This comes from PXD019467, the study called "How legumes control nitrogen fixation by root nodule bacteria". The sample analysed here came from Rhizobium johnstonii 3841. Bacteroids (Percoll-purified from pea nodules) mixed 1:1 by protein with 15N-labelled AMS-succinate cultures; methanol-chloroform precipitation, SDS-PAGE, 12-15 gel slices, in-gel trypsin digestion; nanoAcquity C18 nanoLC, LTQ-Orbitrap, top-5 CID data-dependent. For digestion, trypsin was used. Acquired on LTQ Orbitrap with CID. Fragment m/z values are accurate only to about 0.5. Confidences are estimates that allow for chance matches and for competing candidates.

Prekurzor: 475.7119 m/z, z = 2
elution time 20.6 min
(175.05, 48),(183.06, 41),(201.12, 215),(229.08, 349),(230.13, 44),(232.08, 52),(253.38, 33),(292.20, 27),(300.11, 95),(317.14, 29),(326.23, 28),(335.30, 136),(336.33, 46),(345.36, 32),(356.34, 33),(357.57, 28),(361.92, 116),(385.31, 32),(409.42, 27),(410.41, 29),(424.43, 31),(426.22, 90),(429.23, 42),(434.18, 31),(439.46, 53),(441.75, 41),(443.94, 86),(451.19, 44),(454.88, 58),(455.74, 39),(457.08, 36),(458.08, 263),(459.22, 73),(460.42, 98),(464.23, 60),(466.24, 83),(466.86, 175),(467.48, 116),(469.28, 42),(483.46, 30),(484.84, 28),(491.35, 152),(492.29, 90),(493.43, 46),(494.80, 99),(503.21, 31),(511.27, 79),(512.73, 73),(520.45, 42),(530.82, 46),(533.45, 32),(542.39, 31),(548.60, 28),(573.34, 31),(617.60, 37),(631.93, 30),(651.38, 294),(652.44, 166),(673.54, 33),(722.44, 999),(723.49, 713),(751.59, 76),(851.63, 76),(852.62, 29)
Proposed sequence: VEAC[Carbamidomethyl]GVC[Carbamidomethyl]R
Confidence: 0.99
Modified residues: carbamidomethylation on C4 and carbamidomethylation on C7
Calculated mass: 949.4110 Da
Explained intensity: 47%
Cleavages seen: 6 of 7
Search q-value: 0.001
Taxon: Rhizobium johnstonii
Fragment annotation:
- y2 +C[Carbamidomethyl]R, 335.30
- y3 +V, 434.18
- y4 +G, 491.35
- y5 +C[Carbamidomethyl], 651.38
- y6 +A, 722.44
- y6^2+, 361.92
- y7^2+ +E, 426.22
- b2 +VE, 229.08
- b3 +A, 300.11
- b4 +C[Carbamidomethyl], 460.42
- a2, 201.12
- precursor-H2O^2+, 466.86
- y5 iso1, 652.44